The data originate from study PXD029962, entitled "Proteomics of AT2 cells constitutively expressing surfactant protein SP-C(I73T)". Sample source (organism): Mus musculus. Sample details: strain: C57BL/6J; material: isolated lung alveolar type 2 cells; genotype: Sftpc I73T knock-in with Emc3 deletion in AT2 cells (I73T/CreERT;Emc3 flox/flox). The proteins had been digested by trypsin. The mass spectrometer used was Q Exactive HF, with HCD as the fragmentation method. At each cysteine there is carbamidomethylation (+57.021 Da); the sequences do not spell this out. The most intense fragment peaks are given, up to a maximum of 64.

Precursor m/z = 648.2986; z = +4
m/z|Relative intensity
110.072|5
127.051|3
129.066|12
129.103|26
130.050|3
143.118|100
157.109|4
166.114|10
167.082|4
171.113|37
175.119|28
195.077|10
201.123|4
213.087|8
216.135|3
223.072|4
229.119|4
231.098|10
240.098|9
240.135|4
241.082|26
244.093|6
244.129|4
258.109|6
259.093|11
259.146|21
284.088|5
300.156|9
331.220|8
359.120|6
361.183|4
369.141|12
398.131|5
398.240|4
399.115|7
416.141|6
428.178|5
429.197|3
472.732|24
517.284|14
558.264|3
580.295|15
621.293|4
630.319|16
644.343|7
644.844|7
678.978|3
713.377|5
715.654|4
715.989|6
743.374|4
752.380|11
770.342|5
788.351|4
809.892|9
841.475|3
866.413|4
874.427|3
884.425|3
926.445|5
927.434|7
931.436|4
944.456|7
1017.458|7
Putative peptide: AVEEQGDDQDSEKSKPAGSDGERR
Probability: 0.99
Molecular formula: C101H164N34O46 | Monoisotopic mass: 2589.1539 Da | Backbone bonds with an ion: 13 of 23 | Protein match: Heterogeneous nuclear ribonucleoprotein U-like protein 2 (Hnrnpul2, Q00PI9) | Position in protein: 173-196 | Precursor neutral mass: 2589.165 Da
Fragment ions:
| m/z | ion |
|---|---|
| 143.118 | a(2) |
| 171.113 | b(2) |
| 175.119 | y(1) |
| 241.082 | EE-H2O internal |
| 472.732 | y(9)++ |
| 259.146 | y(4)++ |
| 580.295 | y(11)++ |
| 517.284 | y(4) |
| 129.066 | AG internal |
| 259.093 | EE internal |
| 752.380 | y(14)++ |
| 231.098 | EE-CO internal |
| 166.114 | y(2)++ |
| 300.156 | b(3) |
| 240.098 | EQ-H2O internal |
| 809.892 | y(15)++ |
| 331.220 | y(2) |
| 644.844 | y(12)++ iso1 |
| 944.456 | y(9) |
| 644.343 | y(12)++ |
| 927.434 | y(9)-NH3 |
| 1017.458 | y(19)++ |
| 244.093 | DQ internal |
| 416.141 | QGDD internal |
| 258.109 | EQ internal |
| 359.120 | DDQ internal |
| 926.445 | y(9)-H2O |
| 428.178 | PAGSD internal |
| 621.293 | y(17)+++ |
| 743.374 | y(14)-H2O++ |
| 201.123 | VE-CO internal |
| 229.119 | VE internal |
| 931.436 | y(17)++ |
| 157.109 | y(1)-H2O |
| 216.135 | KS internal |
| 429.197 | b(4) |